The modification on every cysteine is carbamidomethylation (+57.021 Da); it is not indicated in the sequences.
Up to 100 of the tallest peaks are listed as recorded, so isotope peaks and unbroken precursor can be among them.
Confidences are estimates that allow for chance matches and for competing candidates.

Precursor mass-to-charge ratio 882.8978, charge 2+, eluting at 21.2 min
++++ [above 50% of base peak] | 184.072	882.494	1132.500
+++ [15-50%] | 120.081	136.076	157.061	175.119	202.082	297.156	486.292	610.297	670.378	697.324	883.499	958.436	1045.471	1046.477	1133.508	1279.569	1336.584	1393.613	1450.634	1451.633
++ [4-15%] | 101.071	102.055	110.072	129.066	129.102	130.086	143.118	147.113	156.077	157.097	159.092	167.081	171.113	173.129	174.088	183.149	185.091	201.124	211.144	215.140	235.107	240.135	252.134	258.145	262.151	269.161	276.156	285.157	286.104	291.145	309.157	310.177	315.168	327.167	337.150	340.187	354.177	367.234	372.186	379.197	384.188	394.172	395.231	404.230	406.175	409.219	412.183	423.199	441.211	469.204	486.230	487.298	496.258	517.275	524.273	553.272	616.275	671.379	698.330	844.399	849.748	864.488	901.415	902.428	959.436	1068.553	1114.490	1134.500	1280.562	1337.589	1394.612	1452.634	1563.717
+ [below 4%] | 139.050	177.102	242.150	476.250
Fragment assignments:
- 175.119: y1 +R
- 262.151: y2 +S
- 409.219: y3 +F
- 553.272: y5 +GS
- 610.297: y6 +G
- 697.324: y7 +S
- 844.399: y8 +F
- 901.415: y9 +G
- 958.436: y10 +G
- 1336.584: y14
- 1393.613: y15 +G
- 1450.634: y16 +G
- 258.145: b3 +GSI
- 315.168: b4 +G
- 372.186: b5 +G
- 240.135: b3-H2O
- 297.156: b4-H2O
- 354.177: b5-H2O
- 184.072: internal-SGG-H2O
- 202.082: internal-SGG
- 285.157: internal-IGGG
- 120.081: immonium F
- 698.330: y7 M+1
- 959.436: y10 M+1
- 1337.589: y14 M+1
- 1394.612: y15 M+1
- 1451.633: y16 M+1
- 1452.634: y16 M+2
Interpretation: GSIGGGFSSGGGFSGGSFSR, strong
Modifications: none | Calculated monoisotopic mass: 1763.7863 Da | Explained intensity: 36% | Bond coverage: 13 of 19 | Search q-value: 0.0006 | Taxon: Pteropus alecto | Precursor neutral mass: 1763.781 Da

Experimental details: organism=Pteropus alecto. Digestion: trypsin. MS/MS on Q Exactive HF, fragmentation by HCD.